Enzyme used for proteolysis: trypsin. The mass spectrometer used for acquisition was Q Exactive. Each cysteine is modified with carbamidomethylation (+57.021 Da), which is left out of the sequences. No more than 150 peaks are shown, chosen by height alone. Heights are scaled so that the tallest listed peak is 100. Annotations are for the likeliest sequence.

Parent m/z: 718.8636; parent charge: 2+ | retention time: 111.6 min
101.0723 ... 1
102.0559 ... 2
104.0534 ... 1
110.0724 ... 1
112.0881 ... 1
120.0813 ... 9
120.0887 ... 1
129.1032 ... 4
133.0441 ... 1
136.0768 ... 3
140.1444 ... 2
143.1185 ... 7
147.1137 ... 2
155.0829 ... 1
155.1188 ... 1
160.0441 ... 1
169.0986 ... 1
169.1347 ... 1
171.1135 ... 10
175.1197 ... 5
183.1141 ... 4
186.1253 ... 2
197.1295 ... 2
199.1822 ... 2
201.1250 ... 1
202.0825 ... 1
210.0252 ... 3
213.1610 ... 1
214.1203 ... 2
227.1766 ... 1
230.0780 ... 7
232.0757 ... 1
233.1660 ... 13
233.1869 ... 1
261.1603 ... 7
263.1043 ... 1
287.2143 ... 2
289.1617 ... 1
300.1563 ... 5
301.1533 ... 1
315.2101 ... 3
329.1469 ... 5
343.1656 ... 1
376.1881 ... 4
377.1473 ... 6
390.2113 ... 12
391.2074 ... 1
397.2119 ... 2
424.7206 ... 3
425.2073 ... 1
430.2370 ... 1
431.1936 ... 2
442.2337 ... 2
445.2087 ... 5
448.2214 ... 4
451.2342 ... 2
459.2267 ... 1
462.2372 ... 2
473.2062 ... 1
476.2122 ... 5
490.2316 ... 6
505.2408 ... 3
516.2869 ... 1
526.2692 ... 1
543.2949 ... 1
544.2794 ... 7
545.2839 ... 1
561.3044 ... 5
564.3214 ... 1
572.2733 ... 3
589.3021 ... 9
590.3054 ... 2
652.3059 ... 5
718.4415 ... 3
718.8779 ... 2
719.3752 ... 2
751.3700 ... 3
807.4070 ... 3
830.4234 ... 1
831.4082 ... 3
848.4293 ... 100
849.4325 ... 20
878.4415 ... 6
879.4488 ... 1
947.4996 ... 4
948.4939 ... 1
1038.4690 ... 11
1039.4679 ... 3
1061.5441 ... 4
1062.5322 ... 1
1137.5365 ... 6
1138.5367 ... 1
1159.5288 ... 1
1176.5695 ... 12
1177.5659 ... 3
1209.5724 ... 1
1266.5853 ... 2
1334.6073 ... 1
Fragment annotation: 848.4293 y8; 849.4325 y8+i; 233.1660 a2; 390.2113 y4; 1176.5695 y11; 120.0813 imm F; 589.3021 b5; 230.0780 int(DN); 261.1603 b2; 490.2316 b4; 377.1473 int(FDN); 561.3044 a5; 329.1469 int(DNV); 175.1197 y1; 476.2122 int(FDNV); 652.3059 y6; 947.4996 y9; 1061.5441 y10; 376.1881 b3; 572.2733 b5-NH3; 505.2408 y5; 751.3700 y7; 424.7206 y8^2; 1177.5659 y11+i; 831.4082 y8-NH3; 214.1203 int(NV); 462.2372 a4; 186.1253 int(NV-CO); 197.1295 int(VP); 590.3054 b5+i; 473.2062 b4-NH3; 830.4234 y8-H2O; 169.1347 int(VP-CO); 202.0825 int(DN-CO); 289.1617 y3; 263.1043 int(FD); 459.2267 int(PVFD); 112.0881 imm R-NH3
Assignment: LFDNVPVFDTGGR
Conf.: 0.99
Modified residues: none
Intensity explained: 67%
Bond coverage: 10 of 12
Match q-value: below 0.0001
Probably co-isolated: GLEVCANEIFER, 2+, precursor 718.84. Ions: 171.1135 b2; 300.1563 b3; 451.2342 y3; 807.4070 y6; 878.4415 y7; 1038.4690 y8; 1137.5365 y9; 1266.5853 y10